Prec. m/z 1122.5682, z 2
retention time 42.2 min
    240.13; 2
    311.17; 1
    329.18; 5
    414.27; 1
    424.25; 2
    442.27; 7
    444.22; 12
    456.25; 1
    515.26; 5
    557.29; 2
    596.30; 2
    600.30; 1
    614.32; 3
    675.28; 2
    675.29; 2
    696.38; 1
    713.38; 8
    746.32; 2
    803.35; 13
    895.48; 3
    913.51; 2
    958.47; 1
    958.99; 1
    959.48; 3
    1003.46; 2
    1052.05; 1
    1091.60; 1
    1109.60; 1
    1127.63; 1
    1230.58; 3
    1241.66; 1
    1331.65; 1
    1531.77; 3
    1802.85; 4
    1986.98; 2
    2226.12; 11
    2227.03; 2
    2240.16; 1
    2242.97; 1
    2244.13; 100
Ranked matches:
1) GSIALN[+0.9840]GVSLTLNTVGAC[+57.0215]APDGR (99%)
Modifications: deamidation on N6 and carbamidomethylation on C18
Chemical formula: C93H158N28O34S
Monoisotopic mass: 2243.1216 Da
Error: +0.1 ppm
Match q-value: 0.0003
From protein: Riboflavin synthase (CCNA_00930, A0A0H3C6P4)
Protein positions: 136-158
Residues whose order the peaks leave open: G1-I3, S9-L10, T14-V15, P20-R23
Interpreted peaks:
b3-18 240.13
b4-18 311.17
b4 329.18
a5 414.27
b5-18 424.25
b5 442.27
y4 444.22
y5 515.26
b6 557.29
b7-18 596.30
b7 614.32
y6 675.29
b8 713.38
y7 746.32
y8 803.35
b10-18 895.48
b10 913.51
y19^2+ 958.47
y10 1003.46
b12-18 1109.60
b12 1127.63
y12 1230.58
b13 1241.66
y13 1331.65
y15 1531.77
y18 1802.85
y20 1986.98
prec 2244.13

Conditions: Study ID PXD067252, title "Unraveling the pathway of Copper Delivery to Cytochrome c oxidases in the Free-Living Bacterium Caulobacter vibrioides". The analysed material came from Caulobacter vibrioides NA1000. Conditions of this sample: strain: NA1000; material: whole cells. Protease used: trypsin. Instrument of acquisition: timsTOF Pro.